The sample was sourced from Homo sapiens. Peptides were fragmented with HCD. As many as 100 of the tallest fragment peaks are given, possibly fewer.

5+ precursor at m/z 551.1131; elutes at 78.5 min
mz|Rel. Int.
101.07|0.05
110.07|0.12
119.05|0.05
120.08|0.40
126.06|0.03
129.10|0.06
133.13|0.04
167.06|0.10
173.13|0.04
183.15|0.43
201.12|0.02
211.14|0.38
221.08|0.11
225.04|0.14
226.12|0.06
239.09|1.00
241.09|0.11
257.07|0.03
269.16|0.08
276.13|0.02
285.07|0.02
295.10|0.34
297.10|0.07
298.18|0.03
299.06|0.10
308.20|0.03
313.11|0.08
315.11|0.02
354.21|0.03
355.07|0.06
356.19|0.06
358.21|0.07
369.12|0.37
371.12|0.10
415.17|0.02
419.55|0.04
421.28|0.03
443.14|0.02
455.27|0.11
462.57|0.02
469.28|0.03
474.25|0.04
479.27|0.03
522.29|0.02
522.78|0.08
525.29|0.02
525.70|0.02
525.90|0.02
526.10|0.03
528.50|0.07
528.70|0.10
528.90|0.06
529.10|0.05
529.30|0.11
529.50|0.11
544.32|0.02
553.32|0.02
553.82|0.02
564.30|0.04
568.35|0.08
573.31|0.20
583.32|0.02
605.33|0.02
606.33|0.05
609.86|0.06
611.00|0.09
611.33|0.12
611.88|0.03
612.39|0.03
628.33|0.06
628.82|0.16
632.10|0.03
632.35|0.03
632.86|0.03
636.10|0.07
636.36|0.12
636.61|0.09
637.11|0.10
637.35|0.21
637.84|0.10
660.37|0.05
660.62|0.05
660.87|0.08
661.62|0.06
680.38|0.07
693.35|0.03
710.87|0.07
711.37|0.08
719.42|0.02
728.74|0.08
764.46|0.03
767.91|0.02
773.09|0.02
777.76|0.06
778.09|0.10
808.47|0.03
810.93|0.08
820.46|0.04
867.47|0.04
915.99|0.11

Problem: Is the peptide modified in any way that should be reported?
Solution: No, none to report.

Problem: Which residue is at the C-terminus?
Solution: L/I, leucine or isoleucine.

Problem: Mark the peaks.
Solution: imm. Q (101.07) | imm. H (110.07) | imm. F (120.08) | a_2+ (183.15) | b_2+ (211.14) | y_2+ (269.16) | internal-PLS (298.18) | b_3+ (308.20) | internal-PQK (354.21) | y_3+ (356.19) | b_4+ (421.28) | internal-PPLF (455.27) | y_4+ (469.28) | y_12+++ (474.25) | y_8++ (479.27) | y_9++ (522.78) | y_23^5 (528.50) | y_23^5 13C (528.70) | y_23^5 13C2 (528.90) | y_23^5 13C3 (529.10) | y_10-H2O++ (564.30) | b_5+ (568.35) | y_10++ (573.31) | internal-PLFPQ (583.32) | y_5+ (606.33) | b_11++ (609.86) | y_16+++ (611.00) | y_16+++ 13C (611.33) | y_11-H2O++ (628.33) | y_11-NH3++ (628.82) | internal-PPLFPQ (680.38) | y_12++ (710.87) | y_12++ 13C (711.37) | y_6+ (719.42) | y_19+++ (728.74) | y_20+++ (777.76) | y_20+++ 13C (778.09) | y_14++ (810.93) | y_7+ (820.46) | y_15++ (867.47) | y_16++ (915.99)

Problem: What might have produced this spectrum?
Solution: IPPLFPQKPLSLFQTSHTLHLSHL - 99%